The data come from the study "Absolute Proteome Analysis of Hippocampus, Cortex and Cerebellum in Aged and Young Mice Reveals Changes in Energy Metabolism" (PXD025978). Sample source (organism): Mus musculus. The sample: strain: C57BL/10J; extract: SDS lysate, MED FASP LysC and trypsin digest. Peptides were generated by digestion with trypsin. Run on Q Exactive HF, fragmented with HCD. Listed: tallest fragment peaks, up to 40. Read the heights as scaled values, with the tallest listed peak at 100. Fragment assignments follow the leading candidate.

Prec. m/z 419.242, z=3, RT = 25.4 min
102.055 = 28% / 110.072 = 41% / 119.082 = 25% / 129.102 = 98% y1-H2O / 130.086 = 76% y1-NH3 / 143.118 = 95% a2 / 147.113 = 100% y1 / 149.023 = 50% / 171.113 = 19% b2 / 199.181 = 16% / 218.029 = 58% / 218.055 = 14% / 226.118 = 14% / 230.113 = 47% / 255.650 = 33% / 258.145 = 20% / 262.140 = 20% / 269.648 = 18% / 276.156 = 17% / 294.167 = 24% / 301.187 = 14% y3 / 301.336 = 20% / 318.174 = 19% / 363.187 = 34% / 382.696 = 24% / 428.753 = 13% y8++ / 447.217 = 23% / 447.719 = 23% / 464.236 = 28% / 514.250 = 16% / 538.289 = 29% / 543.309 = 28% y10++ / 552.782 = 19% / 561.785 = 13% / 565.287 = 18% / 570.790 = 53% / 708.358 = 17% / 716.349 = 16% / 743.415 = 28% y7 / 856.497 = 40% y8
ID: AVTQLANRTPGK - 0.90
Molecular formula: C53H94N18O17; Calculated monoisotopic mass: 1254.7044 Da; Intensity explained: 40%; Bond coverage: 5 of 11; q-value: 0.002; Organism: Mus musculus; Measured neutral mass: 1254.704 Da; Peptide ends: one end was not made by the enzyme; Order not fixed by the main ion series: A1-V2, T3-Q4, A6-T9, P10-G11